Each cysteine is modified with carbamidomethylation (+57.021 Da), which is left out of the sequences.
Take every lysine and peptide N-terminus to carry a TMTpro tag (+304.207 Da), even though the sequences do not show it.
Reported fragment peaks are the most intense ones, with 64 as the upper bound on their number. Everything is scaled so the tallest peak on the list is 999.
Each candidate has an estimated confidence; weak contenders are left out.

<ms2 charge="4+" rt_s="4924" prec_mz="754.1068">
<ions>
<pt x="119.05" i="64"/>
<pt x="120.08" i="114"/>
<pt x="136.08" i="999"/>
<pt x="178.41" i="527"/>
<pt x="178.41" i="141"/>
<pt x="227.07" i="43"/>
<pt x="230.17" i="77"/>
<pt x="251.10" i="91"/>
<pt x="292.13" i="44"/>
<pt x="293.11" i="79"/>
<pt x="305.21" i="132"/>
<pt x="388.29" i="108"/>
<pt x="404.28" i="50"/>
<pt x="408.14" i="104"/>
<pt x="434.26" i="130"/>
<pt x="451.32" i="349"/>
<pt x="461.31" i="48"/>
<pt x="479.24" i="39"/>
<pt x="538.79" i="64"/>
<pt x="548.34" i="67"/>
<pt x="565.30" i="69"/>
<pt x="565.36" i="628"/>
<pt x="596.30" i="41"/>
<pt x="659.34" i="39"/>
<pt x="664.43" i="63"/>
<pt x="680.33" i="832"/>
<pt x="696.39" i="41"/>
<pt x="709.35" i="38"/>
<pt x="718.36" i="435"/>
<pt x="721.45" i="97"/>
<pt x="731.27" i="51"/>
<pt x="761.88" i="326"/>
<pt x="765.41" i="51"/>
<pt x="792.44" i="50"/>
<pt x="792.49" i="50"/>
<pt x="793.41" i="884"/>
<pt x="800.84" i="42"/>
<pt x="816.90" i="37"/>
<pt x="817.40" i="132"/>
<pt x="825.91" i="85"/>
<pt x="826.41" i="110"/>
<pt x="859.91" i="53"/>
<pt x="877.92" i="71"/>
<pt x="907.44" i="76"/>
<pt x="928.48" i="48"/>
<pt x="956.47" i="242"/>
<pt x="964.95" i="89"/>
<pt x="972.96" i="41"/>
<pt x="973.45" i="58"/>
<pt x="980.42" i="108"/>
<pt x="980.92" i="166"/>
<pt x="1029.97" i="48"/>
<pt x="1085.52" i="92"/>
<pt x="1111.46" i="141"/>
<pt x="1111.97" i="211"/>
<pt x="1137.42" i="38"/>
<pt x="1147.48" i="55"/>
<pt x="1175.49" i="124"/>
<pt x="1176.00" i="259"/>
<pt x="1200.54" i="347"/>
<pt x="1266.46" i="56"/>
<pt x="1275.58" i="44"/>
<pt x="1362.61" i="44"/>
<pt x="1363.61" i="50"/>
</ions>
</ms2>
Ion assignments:
136.08,Y immonium
793.41,b4
680.33,b3
565.36,y2
718.36,y10(2+)
451.32,y1
1200.54,b7
761.88,y11(2+)
956.47,b5
817.40,y12-NH3(2+)
305.21,cleaved tag
434.26,b1
120.08,F immonium
826.41,y12(2+) 13C
408.14,int YED
721.45,y4
1085.52,b6
964.95,y14(2+)
825.91,y12(2+)
293.11,int YE
907.44,y13(2+)
565.30,b2
548.34,y2-NH3
538.79,y7(2+)
664.43,y3
765.41,a4
1363.61,b8
792.49,y5
928.48,a5
292.13,int YQ
596.30,y8(2+)
709.35,y10-H2O(2+)
816.90,y12-H2O(2+)
Likeliest peptide: EMDLYEDYQSPFDFDAGVNK, carrying a sodium ion in place of a proton (+21.982 Da) at an undetermined site 90%
Source protein: Tumor protein D52 (TPD52, P55327)
Location: 5-24
Species: Homo sapiens
Neutral mass: 3012.398 Da

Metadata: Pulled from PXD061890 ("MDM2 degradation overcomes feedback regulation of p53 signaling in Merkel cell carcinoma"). The sample originates from Homo sapiens. Protease: trypsin. Instrument and fragmentation method: Orbitrap Fusion Lumos, HCD.